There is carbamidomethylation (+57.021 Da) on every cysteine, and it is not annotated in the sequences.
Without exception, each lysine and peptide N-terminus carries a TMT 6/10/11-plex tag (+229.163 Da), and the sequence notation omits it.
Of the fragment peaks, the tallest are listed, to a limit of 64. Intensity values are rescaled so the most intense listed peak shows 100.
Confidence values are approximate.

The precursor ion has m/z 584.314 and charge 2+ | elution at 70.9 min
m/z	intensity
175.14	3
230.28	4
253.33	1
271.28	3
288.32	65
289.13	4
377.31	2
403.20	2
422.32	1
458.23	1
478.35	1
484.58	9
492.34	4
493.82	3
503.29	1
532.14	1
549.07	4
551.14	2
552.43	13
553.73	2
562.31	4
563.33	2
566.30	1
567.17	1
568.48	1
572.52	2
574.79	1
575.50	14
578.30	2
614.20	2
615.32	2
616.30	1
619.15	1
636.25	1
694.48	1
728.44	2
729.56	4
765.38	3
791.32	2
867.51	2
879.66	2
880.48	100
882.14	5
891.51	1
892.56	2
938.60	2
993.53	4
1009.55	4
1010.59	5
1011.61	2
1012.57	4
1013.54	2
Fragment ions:
175.14 → y1
288.32 → y2
791.32 → y7
377.31 → b1
765.38 → b5
880.48 → b6
993.53 → b7
271.28 → y2-NH3
575.50 → parent-H2O++
Candidates:
1. FTASEDLR, 99%
Formula: C48[13C]4H83N12[15N]O17; Share of listed intensity explained: 64%; Backbone bonds with an ion: 4 of 7; Source protein: Outer membrane protein (PAPYR_5865, A0ABQ8UGU1); Organism: Paratrimastix pyriformis; Observed mass: 1166.613 Da

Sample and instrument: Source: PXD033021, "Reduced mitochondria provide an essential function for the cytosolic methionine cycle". Sample source (organism): Paratrimastix pyriformis. Digestion enzyme: trypsin. The mass spectrometer used was Orbitrap Fusion, with CID as the fragmentation method. Fragment tolerance: 0.5 m/z.